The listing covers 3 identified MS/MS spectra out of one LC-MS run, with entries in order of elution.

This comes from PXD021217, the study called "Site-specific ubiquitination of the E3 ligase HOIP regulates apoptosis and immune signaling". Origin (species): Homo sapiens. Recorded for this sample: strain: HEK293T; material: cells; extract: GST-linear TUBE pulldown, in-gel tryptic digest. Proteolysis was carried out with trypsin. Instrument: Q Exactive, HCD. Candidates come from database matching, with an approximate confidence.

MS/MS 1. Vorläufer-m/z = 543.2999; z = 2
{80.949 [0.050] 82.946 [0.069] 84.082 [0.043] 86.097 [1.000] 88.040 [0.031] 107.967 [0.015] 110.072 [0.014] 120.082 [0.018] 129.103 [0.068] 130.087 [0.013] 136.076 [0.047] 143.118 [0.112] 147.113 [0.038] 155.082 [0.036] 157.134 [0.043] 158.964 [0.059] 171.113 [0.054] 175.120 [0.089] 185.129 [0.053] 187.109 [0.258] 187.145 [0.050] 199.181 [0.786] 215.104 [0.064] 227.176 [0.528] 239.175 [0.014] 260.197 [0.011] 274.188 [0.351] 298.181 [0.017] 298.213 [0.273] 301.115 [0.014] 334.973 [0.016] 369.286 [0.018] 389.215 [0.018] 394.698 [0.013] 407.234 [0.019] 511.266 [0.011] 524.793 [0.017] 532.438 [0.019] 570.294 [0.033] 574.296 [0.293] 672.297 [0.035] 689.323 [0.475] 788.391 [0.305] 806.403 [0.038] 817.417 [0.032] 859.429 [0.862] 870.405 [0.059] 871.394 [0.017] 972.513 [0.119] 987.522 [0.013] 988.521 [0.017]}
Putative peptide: ILAVN[Deamidated]GQDVR
Confidence: 99%
Bond coverage: 8 of 9
Protein match: Protein scribble homolog (SCRIB, Q14160)
Residues: 1058-1067
Organism: Homo sapiens
Order not shown by the fragments: G6-Q7
Ion assignments:
{80.949 [0.050](none) 82.946 [0.069](none) 84.082 [0.043](none) 86.097 [1.000](immonium L/I) 88.040 [0.031](immonium D) 107.967 [0.015](none) 110.072 [0.014](none) 120.082 [0.018](none) 129.103 [0.068](none) 130.087 [0.013](none) 136.076 [0.047](none) 143.118 [0.112](int. AV-CO) 147.113 [0.038](none) 155.082 [0.036](none) 157.134 [0.043](int. LA-CO) 158.964 [0.059](none) 171.113 [0.054](int. AV) 175.120 [0.089](y1) 185.129 [0.053](int. LA) 187.109 [0.258](int. VN[Deamidated]-CO) 187.145 [0.050](none) 199.181 [0.786](a2) 215.104 [0.064](int. VN[Deamidated]) 227.176 [0.528](b2) 239.175 [0.014](none) 260.197 [0.011](none) 274.188 [0.351](y2) 298.181 [0.017](none) 298.213 [0.273](b3) 301.115 [0.014](int. N[Deamidated]GQ) 334.973 [0.016](none) 369.286 [0.018](none) 389.215 [0.018](y3) 394.698 [0.013](y7^2) 407.234 [0.019](none) 511.266 [0.011](none) 524.793 [0.017](none) 532.438 [0.019](none) 570.294 [0.033](none) 574.296 [0.293](y5) 672.297 [0.035](y6-NH3) 689.323 [0.475](y6) 788.391 [0.305](y7) 806.403 [0.038](none) 817.417 [0.032](none) 859.429 [0.862](y8) 870.405 [0.059](none) 871.394 [0.017](none) 972.513 [0.119](y9) 987.522 [0.013](none) 988.521 [0.017](none)}

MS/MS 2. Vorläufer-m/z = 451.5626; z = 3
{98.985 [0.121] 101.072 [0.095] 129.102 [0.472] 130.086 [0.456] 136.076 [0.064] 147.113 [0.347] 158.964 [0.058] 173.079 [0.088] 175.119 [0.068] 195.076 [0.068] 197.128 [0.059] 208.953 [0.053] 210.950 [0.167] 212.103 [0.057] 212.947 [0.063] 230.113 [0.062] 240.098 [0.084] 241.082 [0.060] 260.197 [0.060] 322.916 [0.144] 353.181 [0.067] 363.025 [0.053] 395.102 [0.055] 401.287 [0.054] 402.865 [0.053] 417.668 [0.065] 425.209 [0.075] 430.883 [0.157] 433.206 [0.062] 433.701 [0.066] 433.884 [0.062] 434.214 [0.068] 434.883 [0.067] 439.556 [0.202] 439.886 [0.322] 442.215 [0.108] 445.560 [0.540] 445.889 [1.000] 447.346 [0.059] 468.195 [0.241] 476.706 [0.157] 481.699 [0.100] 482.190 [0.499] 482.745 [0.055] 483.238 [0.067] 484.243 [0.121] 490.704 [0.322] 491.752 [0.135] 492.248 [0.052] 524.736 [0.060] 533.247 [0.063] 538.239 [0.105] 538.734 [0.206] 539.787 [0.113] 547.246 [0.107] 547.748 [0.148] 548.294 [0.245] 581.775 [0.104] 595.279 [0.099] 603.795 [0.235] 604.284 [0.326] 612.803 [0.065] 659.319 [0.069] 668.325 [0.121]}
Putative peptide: QELVTQNELLK with a calcium ion in place of two protons (+37.947 Da) (unlocalised)
Confidence: 90%
Protein match: TNFAIP3-interacting protein 1 (TNIP1, Q15025)
Residues: 453-463
Organism: Homo sapiens
Ion assignments:
{98.985 [0.121](none) 101.072 [0.095](a1) 129.102 [0.472](y1-H2O) 130.086 [0.456](y1-NH3) 136.076 [0.064](none) 147.113 [0.347](y1) 158.964 [0.058](none) 173.079 [0.088](none) 175.119 [0.068](none) 195.076 [0.068](none) 197.128 [0.059](none) 208.953 [0.053](none) 210.950 [0.167](none) 212.103 [0.057](none) 212.947 [0.063](none) 230.113 [0.062](a2) 240.098 [0.084](b2-H2O) 241.082 [0.060](b2-NH3) 260.197 [0.060](y2) 322.916 [0.144](none) 353.181 [0.067](b3-H2O) 363.025 [0.053](none) 395.102 [0.055](none) 401.287 [0.054](none) 402.865 [0.053](none) 417.668 [0.065](none) 425.209 [0.075](none) 430.883 [0.157](none) 433.206 [0.062](y7-H2O^2) 433.701 [0.066](y7-NH3^2) 433.884 [0.062](none) 434.214 [0.068](none) 434.883 [0.067](none) 439.556 [0.202](none) 439.886 [0.322](none) 442.215 [0.108](y7^2) 445.560 [0.540](precursor-H2O^3) 445.889 [1.000](precursor-NH3^3) 447.346 [0.059](none) 468.195 [0.241](none) 476.706 [0.157](none) 481.699 [0.100](none) 482.190 [0.499](none) 482.745 [0.055](y8-H2O^2) 483.238 [0.067](y8-NH3^2) 484.243 [0.121](none) 490.704 [0.322](none) 491.752 [0.135](y8^2) 492.248 [0.052](none) 524.736 [0.060](none) 533.247 [0.063](none) 538.239 [0.105](none) 538.734 [0.206](none) 539.787 [0.113](y9-NH3^2) 547.246 [0.107](none) 547.748 [0.148](none) 548.294 [0.245](y9^2) 581.775 [0.104](none) 595.279 [0.099](none) 603.795 [0.235](y10-H2O^2) 604.284 [0.326](none) 612.803 [0.065](y10^2) 659.319 [0.069](none) 668.325 [0.121](none)}

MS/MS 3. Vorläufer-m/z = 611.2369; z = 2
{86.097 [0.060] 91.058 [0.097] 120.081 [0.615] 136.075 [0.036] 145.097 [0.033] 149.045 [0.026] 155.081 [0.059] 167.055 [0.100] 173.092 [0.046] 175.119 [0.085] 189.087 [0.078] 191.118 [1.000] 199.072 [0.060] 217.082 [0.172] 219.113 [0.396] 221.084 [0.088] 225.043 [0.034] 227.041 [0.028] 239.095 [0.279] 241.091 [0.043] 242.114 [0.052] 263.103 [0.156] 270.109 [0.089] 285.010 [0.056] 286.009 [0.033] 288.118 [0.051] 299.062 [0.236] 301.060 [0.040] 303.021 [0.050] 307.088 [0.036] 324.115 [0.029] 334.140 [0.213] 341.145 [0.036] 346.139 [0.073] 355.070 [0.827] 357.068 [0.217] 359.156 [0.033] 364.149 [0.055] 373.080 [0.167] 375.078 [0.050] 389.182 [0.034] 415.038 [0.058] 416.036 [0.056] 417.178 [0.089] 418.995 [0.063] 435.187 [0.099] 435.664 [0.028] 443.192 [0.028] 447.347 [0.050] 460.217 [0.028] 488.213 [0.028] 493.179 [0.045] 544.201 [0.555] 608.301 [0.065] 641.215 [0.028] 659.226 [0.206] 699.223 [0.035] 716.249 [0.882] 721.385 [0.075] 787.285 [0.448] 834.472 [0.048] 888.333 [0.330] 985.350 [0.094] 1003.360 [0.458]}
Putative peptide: AFDTAGN[+0.9840]GYC[+45.9877]R
Confidence: 90%
Protein match: Fatty acid synthase (FASN, P49327)
Residues: 214-224
Organism: Homo sapiens
Ion assignments:
{86.097 [0.060](none) 91.058 [0.097](none) 120.081 [0.615](immonium F) 136.075 [0.036](immonium Y) 145.097 [0.033](int. TA-CO) 149.045 [0.026](none) 155.081 [0.059](int. TA-H2O) 167.055 [0.100](none) 173.092 [0.046](int. TA) 175.119 [0.085](y1) 189.087 [0.078](int. DT-CO) 191.118 [1.000](a2) 199.072 [0.060](int. DT-H2O) 217.082 [0.172](int. DT) 219.113 [0.396](b2) 221.084 [0.088](none) 225.043 [0.034](none) 227.041 [0.028](none) 239.095 [0.279](none) 241.091 [0.043](none) 242.114 [0.052](none) 263.103 [0.156](int. FD) 270.109 [0.089](int. DTA-H2O) 285.010 [0.056](none) 286.009 [0.033](none) 288.118 [0.051](int. DTA) 299.062 [0.236](none) 301.060 [0.040](none) 303.021 [0.050](none) 307.088 [0.036](y2-NH3) 324.115 [0.029](y2) 334.140 [0.213](b3) 341.145 [0.036](none) 346.139 [0.073](int. FDT-H2O) 355.070 [0.827](none) 357.068 [0.217](none) 359.156 [0.033](none) 364.149 [0.055](int. FDT) 373.080 [0.167](none) 375.078 [0.050](none) 389.182 [0.034](none) 415.038 [0.058](none) 416.036 [0.056](none) 417.178 [0.089](b4-H2O) 418.995 [0.063](none) 435.187 [0.099](b4) 435.664 [0.028](y8-H2O^2) 443.192 [0.028](none) 447.347 [0.050](none) 460.217 [0.028](none) 488.213 [0.028](b5-H2O) 493.179 [0.045](y9-H2O^2) 544.201 [0.555](y4) 608.301 [0.065](none) 641.215 [0.028](none) 659.226 [0.206](y5) 699.223 [0.035](y6-NH3) 716.249 [0.882](y6) 721.385 [0.075](none) 787.285 [0.448](y7) 834.472 [0.048](none) 888.333 [0.330](y8) 985.350 [0.094](y9-H2O) 1003.360 [0.458](y9)}